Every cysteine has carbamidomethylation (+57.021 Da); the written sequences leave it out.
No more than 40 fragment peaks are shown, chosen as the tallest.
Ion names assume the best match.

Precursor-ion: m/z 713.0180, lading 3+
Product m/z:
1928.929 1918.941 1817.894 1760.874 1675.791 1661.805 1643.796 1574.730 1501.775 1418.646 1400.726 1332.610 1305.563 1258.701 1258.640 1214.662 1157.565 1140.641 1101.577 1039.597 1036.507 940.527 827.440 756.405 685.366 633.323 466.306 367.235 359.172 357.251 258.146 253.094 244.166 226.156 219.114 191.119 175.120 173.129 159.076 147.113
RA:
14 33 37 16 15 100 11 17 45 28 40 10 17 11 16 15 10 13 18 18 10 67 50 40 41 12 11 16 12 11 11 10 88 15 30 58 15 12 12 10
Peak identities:
y1 +K	147.11
y2 +P	244.17
y3 +L	357.25
y9	1101.58
y10 +L	1214.66
y12 +GE	1400.73
y13 +T	1501.78
y14 +C	1661.81
y15 +V	1760.87
y16 +G	1817.89
y17 +T	1918.94
b2 +AF	219.11
y2-H2O	226.16
y14-H2O	1643.80
b4-H2O	359.17
a2	191.12
internal-TG	159.08
internal-TGV	258.15
First choice: AFTGVCTGELCALRDELPK (0.99)
Mods: only the fixed ones; Monoisotopic mass: 2136.0344 Da; Precursor error: -1.0 ppm; Explained intensity: 55%; Backbone bonds with an ion: 11 of 18; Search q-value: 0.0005; Protein match: Peroxiredoxin (SRIMR7_28275, A0ABY3Z6V8); Location: 41-59; Precursor neutral mass: 2136.032 Da; Residues whose order the peaks leave open: A1-F2, G8-E9, C11-E16

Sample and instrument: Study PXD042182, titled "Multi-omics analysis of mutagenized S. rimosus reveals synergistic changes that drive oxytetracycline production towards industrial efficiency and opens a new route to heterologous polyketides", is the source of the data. Taxonomy: Streptomyces rimosus subsp. rimosus. Recorded for this sample: material: cells. Enzyme used for proteolysis: trypsin. Spectra were acquired on Q Exactive HF. Fragments with a clear isotope pattern were recalculated as singly charged ions.